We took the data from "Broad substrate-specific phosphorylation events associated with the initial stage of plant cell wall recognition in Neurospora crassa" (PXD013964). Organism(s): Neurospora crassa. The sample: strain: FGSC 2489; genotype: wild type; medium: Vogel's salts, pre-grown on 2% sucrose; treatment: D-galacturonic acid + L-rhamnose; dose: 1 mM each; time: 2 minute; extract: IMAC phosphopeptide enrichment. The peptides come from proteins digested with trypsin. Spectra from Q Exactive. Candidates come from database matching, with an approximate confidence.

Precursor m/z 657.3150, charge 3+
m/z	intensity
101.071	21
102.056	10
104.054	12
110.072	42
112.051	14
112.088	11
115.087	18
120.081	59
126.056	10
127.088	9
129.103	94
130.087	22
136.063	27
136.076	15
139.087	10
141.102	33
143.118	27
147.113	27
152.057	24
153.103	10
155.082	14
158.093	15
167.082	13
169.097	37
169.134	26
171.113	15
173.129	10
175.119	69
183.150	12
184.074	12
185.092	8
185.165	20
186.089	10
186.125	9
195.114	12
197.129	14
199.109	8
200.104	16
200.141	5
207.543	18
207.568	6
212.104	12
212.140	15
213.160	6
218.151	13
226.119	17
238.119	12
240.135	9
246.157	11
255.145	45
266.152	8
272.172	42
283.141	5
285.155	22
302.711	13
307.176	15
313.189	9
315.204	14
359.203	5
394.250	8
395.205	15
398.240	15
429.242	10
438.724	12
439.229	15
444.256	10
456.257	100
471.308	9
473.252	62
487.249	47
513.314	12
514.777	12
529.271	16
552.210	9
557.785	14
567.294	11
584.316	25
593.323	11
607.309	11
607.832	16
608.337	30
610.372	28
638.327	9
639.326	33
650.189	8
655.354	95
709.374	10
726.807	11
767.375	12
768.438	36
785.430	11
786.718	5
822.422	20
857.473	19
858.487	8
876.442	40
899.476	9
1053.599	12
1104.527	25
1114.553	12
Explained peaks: 175.119 y1; 272.172 y2; 359.203 y3; 456.257 y4; 584.316 y5; 655.354 y6; 768.438 y7; 899.476 y8; 171.113 b2; 395.205 b4; 639.326 b6; 158.093 y1-NH3; 255.145 y2-NH3; 439.229 y4-NH3; 567.294 y5-NH3; 638.327 y6-NH3; 153.103 b2-H2O; 240.135 b3-H2O; 876.442 b9-H3PO4; 438.724 b9-H3PO4²⁺; 487.249 b10-H3PO4²⁺; 1104.527 b11-H3PO4; 143.118 a2; 141.102 internal PA-CO; 167.082 internal PS-H2O; 169.097 internal PA; 185.092 internal PS; 200.104 internal AQ; 226.119 internal QP; 313.189 internal IAQ; 101.071 immonium Q; 104.054 immonium M; 110.072 immonium H; 112.088 immonium R-NH3; 120.081 immonium F
ID: AVSHPFPAS(+79.97)PMIAQPSPR
Assignment confidence: secure, 99%
Could also be: none
PTMs: phosphorylation on S9 | Calculated mass: 1968.9281 Da | Mass error: -2.5 ppm | Explained intensity: 50% | Bonds covered: 11 of 17 | Source protein: RTA1-domain-containing protein (NCU03863, Q7RW71) | Residues: 364-381